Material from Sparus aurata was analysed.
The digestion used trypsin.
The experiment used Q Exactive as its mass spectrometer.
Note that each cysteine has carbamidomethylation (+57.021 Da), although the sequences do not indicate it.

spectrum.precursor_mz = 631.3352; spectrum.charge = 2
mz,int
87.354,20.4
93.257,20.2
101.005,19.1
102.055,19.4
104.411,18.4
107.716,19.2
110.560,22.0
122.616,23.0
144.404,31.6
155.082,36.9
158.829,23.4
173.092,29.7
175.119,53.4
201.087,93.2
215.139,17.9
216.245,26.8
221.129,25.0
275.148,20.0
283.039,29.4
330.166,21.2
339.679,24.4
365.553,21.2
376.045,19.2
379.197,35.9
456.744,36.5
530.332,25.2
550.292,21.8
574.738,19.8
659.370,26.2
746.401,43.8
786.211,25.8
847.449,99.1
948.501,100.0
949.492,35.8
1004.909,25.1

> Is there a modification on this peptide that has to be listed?
Nope.

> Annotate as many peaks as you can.
- 175.119: y1
- 530.332: y4
- 659.370: y5
- 746.401: y6
- 847.449: y7
- 948.501: y8
- 201.087: b2
- 102.055: a1
- 173.092: a2
- 215.139: internal-LT
- 330.166: internal-SEL

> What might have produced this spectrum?
EALTTSELIER
Estimated probability: 99%
Other contenders: nothing close

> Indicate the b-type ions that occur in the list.
b2.

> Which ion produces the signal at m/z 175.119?
Peak m/z 175.119 -> y1: the last residue (R), charge 1+.